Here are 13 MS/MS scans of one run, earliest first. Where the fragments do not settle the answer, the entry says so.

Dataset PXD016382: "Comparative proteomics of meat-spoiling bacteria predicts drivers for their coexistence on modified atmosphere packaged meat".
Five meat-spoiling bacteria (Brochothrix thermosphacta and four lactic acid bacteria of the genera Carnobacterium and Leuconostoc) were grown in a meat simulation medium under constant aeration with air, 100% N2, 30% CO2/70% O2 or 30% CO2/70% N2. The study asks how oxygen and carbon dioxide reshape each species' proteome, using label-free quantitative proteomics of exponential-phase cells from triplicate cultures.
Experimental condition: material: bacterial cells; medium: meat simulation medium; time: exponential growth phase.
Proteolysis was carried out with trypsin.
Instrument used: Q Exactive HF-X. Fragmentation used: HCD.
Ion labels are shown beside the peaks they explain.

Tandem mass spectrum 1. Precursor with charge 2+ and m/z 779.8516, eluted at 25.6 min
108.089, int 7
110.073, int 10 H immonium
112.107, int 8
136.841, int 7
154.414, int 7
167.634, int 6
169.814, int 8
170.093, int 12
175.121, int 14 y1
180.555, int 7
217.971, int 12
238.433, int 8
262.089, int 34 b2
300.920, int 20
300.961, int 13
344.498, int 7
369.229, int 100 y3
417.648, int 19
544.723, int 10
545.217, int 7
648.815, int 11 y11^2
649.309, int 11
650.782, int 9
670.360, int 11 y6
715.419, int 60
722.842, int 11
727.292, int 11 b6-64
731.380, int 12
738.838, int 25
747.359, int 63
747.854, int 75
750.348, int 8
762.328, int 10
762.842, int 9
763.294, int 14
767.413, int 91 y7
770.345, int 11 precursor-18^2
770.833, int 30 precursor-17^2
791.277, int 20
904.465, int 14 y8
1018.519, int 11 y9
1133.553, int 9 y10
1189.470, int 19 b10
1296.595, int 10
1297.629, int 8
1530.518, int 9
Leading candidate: NM[Oxidation]YDNHPATEPPR picked at isotope +1, 99%
Elemental formula: C65H96N20O23S

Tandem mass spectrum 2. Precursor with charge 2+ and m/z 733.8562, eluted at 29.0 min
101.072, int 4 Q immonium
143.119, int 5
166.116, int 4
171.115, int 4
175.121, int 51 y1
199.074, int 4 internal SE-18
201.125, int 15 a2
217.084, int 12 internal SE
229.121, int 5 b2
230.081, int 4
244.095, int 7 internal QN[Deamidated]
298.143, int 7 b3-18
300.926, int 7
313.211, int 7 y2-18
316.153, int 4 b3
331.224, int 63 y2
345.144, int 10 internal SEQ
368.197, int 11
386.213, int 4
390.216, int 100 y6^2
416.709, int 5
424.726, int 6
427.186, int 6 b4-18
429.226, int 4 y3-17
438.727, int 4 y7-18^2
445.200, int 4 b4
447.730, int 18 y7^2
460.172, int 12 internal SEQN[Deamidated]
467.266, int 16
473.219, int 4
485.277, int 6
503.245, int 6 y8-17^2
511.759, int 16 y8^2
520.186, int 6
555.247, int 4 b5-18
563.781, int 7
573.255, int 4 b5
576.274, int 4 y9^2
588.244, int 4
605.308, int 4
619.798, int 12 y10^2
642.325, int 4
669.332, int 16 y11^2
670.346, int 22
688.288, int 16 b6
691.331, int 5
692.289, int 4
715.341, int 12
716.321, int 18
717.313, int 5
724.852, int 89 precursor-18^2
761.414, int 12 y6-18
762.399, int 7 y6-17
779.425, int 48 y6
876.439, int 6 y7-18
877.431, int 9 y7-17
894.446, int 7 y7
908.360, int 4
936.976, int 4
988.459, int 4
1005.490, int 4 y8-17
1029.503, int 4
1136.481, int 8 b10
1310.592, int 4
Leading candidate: EVSEQN[Deamidated]GYIDRR, 99%
Elemental formula: C60H95N19O24 | Error: +12.3 ppm

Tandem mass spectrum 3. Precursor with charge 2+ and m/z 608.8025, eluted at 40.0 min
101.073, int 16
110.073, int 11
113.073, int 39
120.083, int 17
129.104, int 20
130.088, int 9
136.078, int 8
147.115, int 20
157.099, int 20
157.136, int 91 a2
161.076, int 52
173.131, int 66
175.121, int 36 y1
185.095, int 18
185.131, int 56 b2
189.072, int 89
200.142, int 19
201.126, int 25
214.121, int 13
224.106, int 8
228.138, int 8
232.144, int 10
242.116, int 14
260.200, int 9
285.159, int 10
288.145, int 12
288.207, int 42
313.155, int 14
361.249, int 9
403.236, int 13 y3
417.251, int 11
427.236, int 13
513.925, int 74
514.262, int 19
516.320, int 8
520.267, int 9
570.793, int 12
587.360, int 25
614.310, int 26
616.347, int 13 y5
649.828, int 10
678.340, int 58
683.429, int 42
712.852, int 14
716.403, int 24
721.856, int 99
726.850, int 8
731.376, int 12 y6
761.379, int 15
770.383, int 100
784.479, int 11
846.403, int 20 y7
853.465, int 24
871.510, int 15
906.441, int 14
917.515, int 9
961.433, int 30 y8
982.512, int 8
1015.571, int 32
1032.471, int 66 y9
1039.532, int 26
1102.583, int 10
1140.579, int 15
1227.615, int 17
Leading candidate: ALADDN[Deamidated]NVLDR, 98%
Elemental formula: C49H81N15O21 | Error: +14.2 ppm

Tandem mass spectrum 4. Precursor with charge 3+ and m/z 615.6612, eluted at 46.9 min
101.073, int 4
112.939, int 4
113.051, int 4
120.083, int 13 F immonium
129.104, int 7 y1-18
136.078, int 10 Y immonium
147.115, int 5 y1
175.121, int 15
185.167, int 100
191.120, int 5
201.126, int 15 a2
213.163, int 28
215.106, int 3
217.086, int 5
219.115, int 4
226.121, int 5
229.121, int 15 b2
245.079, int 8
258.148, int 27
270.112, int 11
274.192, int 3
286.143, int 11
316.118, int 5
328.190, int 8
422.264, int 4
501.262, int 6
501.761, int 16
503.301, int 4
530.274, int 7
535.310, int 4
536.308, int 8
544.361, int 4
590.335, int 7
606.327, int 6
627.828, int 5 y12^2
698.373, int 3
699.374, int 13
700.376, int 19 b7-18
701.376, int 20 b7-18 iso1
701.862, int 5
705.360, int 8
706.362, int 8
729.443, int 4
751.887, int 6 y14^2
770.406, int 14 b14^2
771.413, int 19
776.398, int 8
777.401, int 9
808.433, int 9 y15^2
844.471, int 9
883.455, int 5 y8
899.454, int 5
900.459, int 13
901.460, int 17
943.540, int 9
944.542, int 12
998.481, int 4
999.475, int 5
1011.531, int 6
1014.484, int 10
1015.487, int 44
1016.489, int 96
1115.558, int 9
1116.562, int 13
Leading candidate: VELTFGADKLTNSYSAK picked at isotope +1, 90%
Elemental formula: C82H130N20O28 | Organism: Leuconostoc gasicomitatum

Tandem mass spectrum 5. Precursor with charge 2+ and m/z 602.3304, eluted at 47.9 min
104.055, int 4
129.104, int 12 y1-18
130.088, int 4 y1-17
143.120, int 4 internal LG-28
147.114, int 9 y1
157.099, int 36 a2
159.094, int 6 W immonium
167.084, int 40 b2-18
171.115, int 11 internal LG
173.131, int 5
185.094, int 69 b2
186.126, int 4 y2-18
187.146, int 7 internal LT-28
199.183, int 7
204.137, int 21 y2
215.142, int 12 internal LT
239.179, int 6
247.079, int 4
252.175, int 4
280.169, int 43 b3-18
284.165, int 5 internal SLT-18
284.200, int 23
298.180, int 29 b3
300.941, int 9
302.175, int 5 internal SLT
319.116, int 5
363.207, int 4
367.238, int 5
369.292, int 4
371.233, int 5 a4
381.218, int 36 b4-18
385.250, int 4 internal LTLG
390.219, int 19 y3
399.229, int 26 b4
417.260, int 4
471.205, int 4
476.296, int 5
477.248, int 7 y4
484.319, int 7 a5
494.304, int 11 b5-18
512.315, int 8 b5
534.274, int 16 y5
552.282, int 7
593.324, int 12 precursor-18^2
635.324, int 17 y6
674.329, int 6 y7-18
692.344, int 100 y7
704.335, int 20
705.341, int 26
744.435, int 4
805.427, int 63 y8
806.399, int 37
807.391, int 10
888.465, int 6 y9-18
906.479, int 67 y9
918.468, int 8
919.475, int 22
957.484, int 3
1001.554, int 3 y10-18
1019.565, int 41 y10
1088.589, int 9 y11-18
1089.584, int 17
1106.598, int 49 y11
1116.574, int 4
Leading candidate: PSLTLGTGSWGK, 99%
Elemental formula: C54H86N14O17 | Error: +13.9 ppm | Organism: Leuconostoc gelidum

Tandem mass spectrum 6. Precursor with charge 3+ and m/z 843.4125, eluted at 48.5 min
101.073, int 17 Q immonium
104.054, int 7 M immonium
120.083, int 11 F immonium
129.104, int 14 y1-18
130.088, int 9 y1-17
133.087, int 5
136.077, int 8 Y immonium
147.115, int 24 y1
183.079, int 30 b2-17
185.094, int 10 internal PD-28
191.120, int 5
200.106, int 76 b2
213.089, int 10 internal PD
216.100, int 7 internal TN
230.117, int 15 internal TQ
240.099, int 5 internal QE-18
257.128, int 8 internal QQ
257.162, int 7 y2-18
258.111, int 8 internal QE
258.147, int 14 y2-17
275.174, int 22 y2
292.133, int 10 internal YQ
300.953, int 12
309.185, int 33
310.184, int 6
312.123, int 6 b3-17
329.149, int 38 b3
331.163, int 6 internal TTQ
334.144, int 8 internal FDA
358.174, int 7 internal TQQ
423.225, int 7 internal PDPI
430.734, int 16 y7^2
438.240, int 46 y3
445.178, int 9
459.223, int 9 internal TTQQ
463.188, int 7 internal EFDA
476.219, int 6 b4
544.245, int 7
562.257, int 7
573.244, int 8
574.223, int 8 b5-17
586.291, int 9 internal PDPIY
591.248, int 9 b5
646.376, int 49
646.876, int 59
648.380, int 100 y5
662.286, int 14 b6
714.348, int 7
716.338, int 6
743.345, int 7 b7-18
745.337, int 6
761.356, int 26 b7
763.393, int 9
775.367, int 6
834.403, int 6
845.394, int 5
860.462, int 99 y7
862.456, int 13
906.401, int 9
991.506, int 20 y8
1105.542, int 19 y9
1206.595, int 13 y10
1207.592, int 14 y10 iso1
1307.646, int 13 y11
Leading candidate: AQEFDAVTTQQTTNMPDPIYQK picked at isotope +2, 98%
Elemental formula: C109H168N28O39S | Organism: Leuconostoc gasicomitatum

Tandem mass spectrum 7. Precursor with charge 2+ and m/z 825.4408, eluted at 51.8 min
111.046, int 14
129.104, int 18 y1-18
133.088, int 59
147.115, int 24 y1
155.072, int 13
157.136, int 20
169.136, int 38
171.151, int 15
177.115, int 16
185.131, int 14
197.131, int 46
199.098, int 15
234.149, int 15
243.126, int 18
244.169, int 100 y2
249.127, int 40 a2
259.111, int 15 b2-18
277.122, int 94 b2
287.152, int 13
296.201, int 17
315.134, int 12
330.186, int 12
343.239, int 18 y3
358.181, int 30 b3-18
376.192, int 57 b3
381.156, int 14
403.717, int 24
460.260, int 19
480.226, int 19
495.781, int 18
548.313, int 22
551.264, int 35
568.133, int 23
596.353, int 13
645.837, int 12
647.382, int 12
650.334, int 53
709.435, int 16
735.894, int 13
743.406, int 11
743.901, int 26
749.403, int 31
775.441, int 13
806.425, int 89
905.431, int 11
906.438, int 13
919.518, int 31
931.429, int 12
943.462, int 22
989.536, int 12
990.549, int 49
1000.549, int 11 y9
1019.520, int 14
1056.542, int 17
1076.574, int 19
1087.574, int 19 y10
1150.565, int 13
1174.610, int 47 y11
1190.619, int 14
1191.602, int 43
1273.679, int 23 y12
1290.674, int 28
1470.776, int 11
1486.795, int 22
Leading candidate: EFVVSSSDNDIIVPK picked at isotope +1, 99%
Elemental formula: C73H117N17O26

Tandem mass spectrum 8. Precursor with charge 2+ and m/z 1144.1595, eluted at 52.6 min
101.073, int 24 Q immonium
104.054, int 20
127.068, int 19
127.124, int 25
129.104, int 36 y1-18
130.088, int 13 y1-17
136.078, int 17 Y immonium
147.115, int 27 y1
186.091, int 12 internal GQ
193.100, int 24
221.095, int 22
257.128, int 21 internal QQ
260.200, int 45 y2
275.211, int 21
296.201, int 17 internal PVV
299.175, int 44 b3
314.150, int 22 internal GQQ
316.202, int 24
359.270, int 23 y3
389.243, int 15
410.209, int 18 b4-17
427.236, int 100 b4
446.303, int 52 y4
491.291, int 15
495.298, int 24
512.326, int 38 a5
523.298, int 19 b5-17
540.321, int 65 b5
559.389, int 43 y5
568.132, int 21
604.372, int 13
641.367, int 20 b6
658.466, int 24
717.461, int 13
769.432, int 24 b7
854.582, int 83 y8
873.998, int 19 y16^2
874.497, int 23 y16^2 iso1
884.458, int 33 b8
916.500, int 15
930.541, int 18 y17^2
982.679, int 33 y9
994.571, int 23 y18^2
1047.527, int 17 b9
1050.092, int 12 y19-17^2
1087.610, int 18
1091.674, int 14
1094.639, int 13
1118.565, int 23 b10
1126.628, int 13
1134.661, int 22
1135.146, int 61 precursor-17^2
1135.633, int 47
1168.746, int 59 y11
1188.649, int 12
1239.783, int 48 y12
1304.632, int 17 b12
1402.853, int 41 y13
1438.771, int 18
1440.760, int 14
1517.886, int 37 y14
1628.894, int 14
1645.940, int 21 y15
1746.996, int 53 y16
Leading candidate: LGQQITQDYAGEKPVVLSVLK picked at isotope +1, 99%
Elemental formula: C103H172N26O32

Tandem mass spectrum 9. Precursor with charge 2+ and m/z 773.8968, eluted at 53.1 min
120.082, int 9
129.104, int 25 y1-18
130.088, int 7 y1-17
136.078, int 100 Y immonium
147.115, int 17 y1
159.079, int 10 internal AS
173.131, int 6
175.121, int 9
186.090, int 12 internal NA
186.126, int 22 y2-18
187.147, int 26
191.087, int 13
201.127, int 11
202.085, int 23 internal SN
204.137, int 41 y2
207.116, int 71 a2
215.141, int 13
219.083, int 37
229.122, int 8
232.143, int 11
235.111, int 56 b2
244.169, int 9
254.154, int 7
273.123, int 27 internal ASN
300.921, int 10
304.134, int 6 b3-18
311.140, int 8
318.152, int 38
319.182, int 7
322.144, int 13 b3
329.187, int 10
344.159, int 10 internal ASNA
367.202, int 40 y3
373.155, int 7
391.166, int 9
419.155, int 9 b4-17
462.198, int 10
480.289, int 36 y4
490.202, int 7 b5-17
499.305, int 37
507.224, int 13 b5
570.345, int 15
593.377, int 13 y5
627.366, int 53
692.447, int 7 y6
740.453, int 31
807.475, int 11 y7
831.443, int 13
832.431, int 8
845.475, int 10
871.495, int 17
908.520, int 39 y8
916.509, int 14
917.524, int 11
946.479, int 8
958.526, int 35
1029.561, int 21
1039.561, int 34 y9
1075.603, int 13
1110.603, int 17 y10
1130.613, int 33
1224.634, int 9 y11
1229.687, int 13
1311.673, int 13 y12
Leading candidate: YASNAMTDVILYGK picked at isotope +1, 99%
Elemental formula: C69H108N16O22S

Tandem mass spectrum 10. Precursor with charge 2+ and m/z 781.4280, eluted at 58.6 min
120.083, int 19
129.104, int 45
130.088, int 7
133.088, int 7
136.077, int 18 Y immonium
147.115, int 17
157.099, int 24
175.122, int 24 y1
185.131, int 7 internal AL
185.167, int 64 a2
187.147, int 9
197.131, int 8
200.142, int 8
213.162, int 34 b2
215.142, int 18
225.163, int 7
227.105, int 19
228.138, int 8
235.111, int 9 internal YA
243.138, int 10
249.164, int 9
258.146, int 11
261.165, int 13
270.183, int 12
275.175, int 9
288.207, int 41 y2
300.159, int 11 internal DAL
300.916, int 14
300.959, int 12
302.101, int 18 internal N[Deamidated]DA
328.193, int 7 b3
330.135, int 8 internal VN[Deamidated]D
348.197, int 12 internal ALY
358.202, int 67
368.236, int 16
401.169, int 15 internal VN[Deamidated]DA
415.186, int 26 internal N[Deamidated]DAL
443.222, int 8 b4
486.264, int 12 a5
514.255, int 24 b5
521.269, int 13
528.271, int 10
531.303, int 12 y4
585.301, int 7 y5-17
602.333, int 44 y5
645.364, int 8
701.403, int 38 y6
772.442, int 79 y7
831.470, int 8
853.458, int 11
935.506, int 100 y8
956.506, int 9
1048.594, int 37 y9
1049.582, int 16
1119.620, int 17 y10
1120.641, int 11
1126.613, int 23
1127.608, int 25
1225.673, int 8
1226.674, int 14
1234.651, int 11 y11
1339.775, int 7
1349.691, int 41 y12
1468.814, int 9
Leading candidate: IVN[Deamidated]DALYAVAQDLR, 99%
Elemental formula: C69H112N18O23 | Error: +17.1 ppm

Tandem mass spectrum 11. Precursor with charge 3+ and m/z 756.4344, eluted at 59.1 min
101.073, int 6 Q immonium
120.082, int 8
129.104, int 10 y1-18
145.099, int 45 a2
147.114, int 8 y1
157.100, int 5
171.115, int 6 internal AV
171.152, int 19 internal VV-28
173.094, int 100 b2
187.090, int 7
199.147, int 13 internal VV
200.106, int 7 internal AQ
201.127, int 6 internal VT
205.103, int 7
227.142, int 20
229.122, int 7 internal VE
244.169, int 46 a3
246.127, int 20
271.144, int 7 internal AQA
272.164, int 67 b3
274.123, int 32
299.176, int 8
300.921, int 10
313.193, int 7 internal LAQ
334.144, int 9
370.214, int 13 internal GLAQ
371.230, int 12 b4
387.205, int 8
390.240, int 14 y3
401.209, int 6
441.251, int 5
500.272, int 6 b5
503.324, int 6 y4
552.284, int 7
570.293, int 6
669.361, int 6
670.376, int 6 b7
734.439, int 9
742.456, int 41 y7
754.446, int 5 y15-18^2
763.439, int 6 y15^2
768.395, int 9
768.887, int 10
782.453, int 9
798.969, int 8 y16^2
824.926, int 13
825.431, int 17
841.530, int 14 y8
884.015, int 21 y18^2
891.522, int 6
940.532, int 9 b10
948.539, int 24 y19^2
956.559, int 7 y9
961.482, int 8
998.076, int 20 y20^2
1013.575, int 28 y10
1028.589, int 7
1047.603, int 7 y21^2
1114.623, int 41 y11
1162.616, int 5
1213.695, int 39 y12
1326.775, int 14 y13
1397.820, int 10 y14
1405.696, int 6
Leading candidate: TAVVEGLAQAIVTGDVPAAIKDK picked at isotope +1, 99%
Elemental formula: C100H172N26O33

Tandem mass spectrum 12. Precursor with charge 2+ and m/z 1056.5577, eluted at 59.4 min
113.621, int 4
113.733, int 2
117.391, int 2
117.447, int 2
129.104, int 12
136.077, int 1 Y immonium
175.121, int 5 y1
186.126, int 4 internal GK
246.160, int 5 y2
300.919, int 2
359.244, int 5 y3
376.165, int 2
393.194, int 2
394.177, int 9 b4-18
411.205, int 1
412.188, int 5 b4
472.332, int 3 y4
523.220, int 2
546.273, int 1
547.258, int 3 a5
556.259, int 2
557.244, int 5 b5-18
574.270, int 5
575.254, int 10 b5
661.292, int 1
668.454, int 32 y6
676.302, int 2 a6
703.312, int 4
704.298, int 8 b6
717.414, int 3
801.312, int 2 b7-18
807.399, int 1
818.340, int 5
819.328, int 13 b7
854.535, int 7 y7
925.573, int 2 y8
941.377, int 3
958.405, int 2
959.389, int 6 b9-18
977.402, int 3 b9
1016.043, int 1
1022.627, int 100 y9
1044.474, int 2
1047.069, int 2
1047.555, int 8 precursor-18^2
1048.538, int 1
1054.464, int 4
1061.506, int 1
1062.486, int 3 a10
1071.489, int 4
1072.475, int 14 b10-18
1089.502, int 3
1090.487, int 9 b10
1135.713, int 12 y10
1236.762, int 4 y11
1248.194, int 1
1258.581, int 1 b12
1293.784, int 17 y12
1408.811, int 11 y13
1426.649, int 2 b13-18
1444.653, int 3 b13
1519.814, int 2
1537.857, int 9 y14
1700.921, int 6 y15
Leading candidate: EN[Ammonia-loss]GKYEDGTIPAWPVIIAR, 70% or something unlisted, 30%

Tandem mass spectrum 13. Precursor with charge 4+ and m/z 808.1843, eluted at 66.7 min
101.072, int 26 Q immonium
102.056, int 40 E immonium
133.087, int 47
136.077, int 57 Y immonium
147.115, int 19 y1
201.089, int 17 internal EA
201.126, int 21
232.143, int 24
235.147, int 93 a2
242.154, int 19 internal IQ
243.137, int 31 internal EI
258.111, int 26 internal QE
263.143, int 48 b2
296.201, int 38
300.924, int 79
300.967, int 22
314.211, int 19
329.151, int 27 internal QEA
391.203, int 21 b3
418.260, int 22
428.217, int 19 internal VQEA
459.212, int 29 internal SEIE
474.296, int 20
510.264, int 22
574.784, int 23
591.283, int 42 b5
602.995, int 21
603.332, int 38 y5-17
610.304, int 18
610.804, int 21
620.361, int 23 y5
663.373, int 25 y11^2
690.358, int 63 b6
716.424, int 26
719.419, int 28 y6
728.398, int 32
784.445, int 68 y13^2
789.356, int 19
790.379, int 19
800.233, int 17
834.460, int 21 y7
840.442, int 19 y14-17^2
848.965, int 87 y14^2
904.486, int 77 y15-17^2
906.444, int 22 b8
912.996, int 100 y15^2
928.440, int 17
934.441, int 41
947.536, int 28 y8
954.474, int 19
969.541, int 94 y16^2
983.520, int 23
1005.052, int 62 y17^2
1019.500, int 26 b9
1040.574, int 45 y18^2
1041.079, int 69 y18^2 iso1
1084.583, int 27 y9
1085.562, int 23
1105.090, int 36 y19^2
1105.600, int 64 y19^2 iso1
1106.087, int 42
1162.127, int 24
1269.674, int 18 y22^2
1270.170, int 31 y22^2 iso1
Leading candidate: YVQEAVSEIEAAIQELELQHIDVYGRPK picked at isotope +2, 99%
Elemental formula: C144H227N37O47 | Organism: Leuconostoc gasicomitatum